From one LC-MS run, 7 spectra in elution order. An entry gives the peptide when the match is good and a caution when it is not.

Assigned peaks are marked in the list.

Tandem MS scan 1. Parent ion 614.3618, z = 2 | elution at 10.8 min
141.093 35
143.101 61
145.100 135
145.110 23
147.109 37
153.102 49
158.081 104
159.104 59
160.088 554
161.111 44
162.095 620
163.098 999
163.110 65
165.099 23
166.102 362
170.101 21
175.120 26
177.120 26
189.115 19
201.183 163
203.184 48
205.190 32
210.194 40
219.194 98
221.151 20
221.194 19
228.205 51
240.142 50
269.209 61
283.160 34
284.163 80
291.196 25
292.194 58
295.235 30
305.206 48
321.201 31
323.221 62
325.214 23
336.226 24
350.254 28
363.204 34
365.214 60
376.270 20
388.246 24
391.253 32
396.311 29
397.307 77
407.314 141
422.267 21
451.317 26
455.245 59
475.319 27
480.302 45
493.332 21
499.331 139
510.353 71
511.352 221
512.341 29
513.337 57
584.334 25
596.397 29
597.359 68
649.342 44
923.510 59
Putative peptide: unassigned
Measured neutral mass: 1226.709 Da

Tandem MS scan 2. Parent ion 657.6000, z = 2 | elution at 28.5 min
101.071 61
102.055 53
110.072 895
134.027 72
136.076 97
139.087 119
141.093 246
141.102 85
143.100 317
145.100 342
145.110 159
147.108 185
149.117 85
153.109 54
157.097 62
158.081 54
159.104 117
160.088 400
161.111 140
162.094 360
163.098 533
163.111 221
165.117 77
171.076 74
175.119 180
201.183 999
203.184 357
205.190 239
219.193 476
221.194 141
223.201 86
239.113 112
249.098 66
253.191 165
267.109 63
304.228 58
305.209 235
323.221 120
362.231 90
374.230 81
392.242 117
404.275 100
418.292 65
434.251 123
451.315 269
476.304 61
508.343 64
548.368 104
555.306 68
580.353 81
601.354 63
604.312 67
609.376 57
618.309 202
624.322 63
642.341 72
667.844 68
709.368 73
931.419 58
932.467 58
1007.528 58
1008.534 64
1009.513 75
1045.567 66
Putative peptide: unidentified
Measured neutral mass: 1313.185 Da

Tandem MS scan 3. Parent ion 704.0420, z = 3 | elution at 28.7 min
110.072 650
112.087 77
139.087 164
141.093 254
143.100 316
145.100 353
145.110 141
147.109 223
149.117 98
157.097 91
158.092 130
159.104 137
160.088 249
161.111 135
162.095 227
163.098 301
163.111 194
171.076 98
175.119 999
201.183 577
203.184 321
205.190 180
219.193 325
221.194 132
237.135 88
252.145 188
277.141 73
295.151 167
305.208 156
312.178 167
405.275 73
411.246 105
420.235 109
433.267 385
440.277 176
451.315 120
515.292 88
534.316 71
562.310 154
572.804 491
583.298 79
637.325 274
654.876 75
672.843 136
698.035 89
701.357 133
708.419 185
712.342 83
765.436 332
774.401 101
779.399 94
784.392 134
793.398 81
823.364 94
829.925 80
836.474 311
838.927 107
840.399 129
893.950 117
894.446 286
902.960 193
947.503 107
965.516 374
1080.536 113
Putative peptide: unknown
Measured neutral mass: 2109.104 Da

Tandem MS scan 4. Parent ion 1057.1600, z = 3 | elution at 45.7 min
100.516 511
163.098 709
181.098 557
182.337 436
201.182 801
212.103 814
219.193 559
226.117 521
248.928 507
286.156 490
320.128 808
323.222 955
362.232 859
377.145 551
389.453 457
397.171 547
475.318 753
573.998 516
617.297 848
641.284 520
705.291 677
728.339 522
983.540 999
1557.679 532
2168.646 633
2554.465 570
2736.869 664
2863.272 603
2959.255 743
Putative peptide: no confident match
Measured neutral mass: 3168.458 Da

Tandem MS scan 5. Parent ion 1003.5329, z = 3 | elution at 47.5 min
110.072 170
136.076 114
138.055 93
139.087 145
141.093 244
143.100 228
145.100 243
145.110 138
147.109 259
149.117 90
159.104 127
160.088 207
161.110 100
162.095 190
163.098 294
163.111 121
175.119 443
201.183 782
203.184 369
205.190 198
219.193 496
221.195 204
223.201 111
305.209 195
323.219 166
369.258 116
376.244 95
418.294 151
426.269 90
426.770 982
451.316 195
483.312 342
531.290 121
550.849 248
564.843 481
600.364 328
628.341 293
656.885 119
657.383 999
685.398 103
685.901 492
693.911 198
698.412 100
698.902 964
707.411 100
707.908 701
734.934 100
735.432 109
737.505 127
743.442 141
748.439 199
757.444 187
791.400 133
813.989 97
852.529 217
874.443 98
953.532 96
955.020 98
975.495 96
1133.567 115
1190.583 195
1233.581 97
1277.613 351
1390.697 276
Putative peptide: not identified
Measured neutral mass: 3007.577 Da

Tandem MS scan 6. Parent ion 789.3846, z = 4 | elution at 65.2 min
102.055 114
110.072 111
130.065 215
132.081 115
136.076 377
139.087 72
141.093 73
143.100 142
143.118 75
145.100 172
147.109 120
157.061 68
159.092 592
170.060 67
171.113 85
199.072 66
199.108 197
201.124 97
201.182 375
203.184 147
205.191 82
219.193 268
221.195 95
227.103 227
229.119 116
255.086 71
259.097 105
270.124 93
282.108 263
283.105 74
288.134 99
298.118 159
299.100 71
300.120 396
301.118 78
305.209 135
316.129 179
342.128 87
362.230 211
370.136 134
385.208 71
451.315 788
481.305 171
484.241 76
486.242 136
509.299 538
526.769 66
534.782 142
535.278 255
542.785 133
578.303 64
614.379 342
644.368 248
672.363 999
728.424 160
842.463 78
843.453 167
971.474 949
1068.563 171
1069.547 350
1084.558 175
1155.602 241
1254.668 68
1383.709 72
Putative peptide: unassigned
Measured neutral mass: 3153.509 Da

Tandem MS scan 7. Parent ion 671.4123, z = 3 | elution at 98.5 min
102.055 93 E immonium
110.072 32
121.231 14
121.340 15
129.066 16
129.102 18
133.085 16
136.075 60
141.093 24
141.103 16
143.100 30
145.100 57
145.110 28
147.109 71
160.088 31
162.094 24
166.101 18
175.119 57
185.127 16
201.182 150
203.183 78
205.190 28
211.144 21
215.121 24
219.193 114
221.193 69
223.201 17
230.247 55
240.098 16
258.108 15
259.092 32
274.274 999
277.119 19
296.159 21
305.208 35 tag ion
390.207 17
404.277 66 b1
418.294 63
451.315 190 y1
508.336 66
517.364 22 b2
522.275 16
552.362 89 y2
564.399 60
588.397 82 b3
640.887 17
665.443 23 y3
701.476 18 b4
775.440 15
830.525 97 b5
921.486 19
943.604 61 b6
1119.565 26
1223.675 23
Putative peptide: (+304.21)-VLALELFEQITK(+304.21), 99%
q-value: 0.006
Protein: Interferon-induced, double-stranded RNA-activated protein kinase (EIF2AK2, P19525)
Measured neutral mass: 2011.215 Da

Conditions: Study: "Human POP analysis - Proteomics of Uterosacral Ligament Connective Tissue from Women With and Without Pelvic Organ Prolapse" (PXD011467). organism=Homo sapiens. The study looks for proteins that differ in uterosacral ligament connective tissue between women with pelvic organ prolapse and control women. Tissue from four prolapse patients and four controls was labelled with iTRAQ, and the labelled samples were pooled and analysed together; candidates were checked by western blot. Digested with trypsin. Note that the instrument was Q Exactive.